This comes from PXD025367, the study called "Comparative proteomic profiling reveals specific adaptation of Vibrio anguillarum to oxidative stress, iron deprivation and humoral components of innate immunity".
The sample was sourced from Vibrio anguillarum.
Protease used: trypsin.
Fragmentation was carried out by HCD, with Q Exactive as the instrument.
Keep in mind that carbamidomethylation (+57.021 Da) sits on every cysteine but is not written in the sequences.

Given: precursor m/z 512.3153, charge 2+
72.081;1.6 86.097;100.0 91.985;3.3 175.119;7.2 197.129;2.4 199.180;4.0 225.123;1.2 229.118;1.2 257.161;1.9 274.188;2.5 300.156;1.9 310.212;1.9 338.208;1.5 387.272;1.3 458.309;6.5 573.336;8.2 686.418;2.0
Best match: [-17.0265]-QLIIDAIVR
Match probability: 99%
Mods: cyclisation to pyroglutamate on the N-terminus
Formula: C47H82N12O13
Explained intensity: 95%
Cleavages seen: 7 of 8
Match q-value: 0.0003
From protein: Ribosome assembly RNA-binding protein YhbY (yhbY, A0A191W1R6)
Protein positions: 60-68
Species: Vibrio anguillarum
Order not shown by the fragments: Q1-L2
Fragment ions:
* 175.119 = y1
* 274.188 = y2
* 387.272 = y3
* 458.309 = y4
* 573.336 = y5
* 686.418 = y6
* 225.123 = b2
* 338.208 = b3
* 257.161 = y2-NH3
* 197.129 = a2
* 310.212 = a3
* 229.118 = int ID
* 300.156 = int IDA
* 72.081 = immonium V
* 86.097 = immonium L/I